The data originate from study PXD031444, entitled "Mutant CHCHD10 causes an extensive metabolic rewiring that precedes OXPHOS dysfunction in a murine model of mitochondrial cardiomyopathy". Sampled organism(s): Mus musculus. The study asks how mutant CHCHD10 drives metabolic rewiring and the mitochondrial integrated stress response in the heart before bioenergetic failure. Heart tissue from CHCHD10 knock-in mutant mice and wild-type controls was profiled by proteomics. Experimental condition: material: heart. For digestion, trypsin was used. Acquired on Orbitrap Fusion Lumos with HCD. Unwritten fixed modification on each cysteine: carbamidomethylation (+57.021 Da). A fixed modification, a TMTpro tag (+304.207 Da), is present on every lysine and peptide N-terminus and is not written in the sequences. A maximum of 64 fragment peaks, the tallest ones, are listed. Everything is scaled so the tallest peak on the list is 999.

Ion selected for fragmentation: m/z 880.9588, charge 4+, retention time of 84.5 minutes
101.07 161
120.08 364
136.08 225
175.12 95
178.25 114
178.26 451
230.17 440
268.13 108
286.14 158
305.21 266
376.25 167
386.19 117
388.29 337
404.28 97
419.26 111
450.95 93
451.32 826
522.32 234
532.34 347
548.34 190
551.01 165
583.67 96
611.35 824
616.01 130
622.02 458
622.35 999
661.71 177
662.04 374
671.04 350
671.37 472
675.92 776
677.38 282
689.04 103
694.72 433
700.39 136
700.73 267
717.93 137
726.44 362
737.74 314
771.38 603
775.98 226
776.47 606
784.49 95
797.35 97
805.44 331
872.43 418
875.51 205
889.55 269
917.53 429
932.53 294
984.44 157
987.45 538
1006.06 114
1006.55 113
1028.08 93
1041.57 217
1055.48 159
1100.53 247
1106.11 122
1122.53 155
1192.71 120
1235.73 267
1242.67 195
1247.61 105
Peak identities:
y(1) +K 451.32
y(2) +C 611.35
y(3) +C 771.38
y(3)++ 386.19
y(4) +T 872.43
y(5) +D 987.45
y(6) +L 1100.53
y(7) +F 1247.61
b(1) +A 376.25
b(3) +TA 548.34
b(4) +E 677.38
b(5) +Q 805.44
b(7)++ +LK 675.92
b(8)++ +T 726.44
b(9)++ +V 775.98
immonium Q 101.07
immonium F 120.08
tag ion 305.21
Best candidate: ATAEQLKTVM(+15.99)DDFAQFLDTCCK
Posterior probability: 99%
Mods: oxidation on M10 | Calculated mass: 3519.7869 Da | Error: +5.4 ppm | Share of listed intensity explained: 38% | Bond coverage: 14 of 21 | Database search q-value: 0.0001 | Measured neutral mass: 3519.806 Da | Order taken from the database: T2-A3, L6-K7, M10-Q15